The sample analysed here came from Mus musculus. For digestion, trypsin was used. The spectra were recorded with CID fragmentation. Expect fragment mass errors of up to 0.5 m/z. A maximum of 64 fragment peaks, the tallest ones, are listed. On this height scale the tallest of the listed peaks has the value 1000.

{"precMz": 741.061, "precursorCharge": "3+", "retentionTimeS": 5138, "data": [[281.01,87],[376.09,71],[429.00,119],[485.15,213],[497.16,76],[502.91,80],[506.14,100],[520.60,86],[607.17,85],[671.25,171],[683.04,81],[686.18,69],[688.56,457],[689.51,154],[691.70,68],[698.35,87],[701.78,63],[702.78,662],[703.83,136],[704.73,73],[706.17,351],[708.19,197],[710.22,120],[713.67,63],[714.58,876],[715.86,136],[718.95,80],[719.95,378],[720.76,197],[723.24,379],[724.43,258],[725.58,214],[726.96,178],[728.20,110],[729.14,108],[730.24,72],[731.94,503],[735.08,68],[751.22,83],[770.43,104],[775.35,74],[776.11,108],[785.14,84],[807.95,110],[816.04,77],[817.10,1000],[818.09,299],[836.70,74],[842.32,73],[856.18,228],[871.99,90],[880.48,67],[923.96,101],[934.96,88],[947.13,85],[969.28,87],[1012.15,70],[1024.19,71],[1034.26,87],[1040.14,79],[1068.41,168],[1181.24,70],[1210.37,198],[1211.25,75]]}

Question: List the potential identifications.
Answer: (tmt)-VNIDGGAIALGH(cam)PLGASGC(cam)R (0.90)

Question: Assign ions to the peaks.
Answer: 506.14 is y9(2+) | 607.17 is y6 | 671.25 is b4 | 683.04 is y13(2+) | 702.78 is b12(2+) | 718.95 is y14(2+) | 719.95 is y7 | 720.76 is y7 isotope | 735.08 is precursor-H2O(3+) | 751.22 is b13(2+) | 776.11 is y16(2+) | 785.14 is b6 | 807.95 is b14(2+) | 817.10 is y8 | 818.09 is y8 isotope | 856.18 is b7 | 871.99 is b16(2+) | 934.96 is b18-H2O(2+) | 947.13 is y19(2+) | 969.28 is b8 | 1024.19 is b19(2+) | 1068.41 is y10 | 1181.24 is y11 | 1210.37 is b11 | 1211.25 is b11 isotope

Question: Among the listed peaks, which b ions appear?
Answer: b4, b6, b7, b8, b11, b12, b13, b14, b16 and b19.

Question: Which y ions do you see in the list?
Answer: y6, y7, y8, y9, y10, y11, y13, y14, y16 and y19.

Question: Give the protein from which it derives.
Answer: Acetyl-CoA acetyltransferase, cytosolic (Acat2, Q8CAY6), residues 342 to 361.

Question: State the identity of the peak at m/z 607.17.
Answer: Ion y6 is the peak at m/z 607.17: the last 6 residues (GASGCR), charge 1+.